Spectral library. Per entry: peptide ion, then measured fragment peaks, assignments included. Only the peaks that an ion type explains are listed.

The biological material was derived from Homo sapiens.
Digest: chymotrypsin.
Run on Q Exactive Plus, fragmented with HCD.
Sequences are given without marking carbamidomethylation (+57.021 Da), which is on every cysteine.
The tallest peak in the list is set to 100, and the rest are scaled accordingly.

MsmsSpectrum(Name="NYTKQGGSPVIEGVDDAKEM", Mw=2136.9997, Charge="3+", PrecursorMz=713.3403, mass_to_charge=[102.055,104.053,136.076,150.058,169.133,197.128,215.139,243.133,250.118,261.089,278.113,407.195,458.223,467.225,478.231,516.756,708.286,715.323,807.349,818.382,836.391,864.373,993.418,1032.512,1106.502], I=[24.1,27.8,100.0,51.7,25.8,23.8,23.0,32.7,85.0,35.1,46.2,39.4,23.7,32.7,28.9,26.8,52.7,42.4,21.5,38.3,45.7,95.7,48.7,67.9,43.1], annotation=["immonium E","immonium M","immonium Y","y1","int PV-CO","int PV","int IE-CO","int IE","a2","b2-NH3","b2","y3","b9-H2O++","b9++","y4","b10++","y6","y14-NH3++","y7","b8-H2O","b8","y8","y9","b10","y10"])
Confidence: near certain

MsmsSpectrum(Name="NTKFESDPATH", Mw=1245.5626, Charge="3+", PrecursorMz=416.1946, mass_to_charge=[102.055,110.071,120.081,156.077,169.097,188.102,203.066,213.110,239.114,257.124,277.118,327.165,328.162,407.201,425.214,473.246,627.273], I=[22.6,83.8,30.9,100.0,6.4,8.1,9.8,64.0,13.8,29.1,6.2,9.6,22.7,12.0,68.3,6.0,7.3], annotation=["immonium E","immonium H","immonium F","y1","int PA","a2","int SD","y4++","y2-H2O","y2","int FE","b3-NH3","y3","y4-H2O","y4","b4-H2O","y6"])
Confidence: near certain

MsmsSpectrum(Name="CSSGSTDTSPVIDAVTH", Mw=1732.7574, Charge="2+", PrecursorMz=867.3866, mass_to_charge=[110.072,133.043,156.077,201.124,220.074,230.059,239.114,248.070,257.124,317.091,335.101,356.192,374.113,392.122,425.238,427.229,461.142,542.255,655.339,851.461,858.874,865.299,938.493,1039.541,1154.566,1255.619,1342.654,1343.657,1399.669,1486.706,1487.720], I=[25.2,51.5,74.8,13.0,47.8,20.6,16.2,58.2,73.3,34.4,35.0,18.8,20.3,15.0,15.6,32.4,16.1,50.6,29.5,100.0,13.5,11.2,45.7,34.6,34.6,30.6,13.4,14.6,21.0,16.9,17.3], annotation=["immonium H","a1","y1","int VT","a2","b2-H2O","y2-H2O","b2","y2","b3-H2O","b3","y3","b4-H2O","b4","int PVID","y4","b5-H2O","y5","y6","y8","prec-NH3++","b9-H2O","y9","y10","y11","y12","y13","y13 iso1","y14","y15","y15 iso1"])
Confidence: near certain

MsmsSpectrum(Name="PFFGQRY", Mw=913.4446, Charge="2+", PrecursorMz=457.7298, mass_to_charge=[120.081,136.076,217.133,245.128,523.261,670.329,817.398], I=[52.7,9.6,74.6,24.1,27.6,100.0,61.4], annotation=["immonium F","immonium Y","a2","b2","y4","y5","y6"])
Confidence: very likely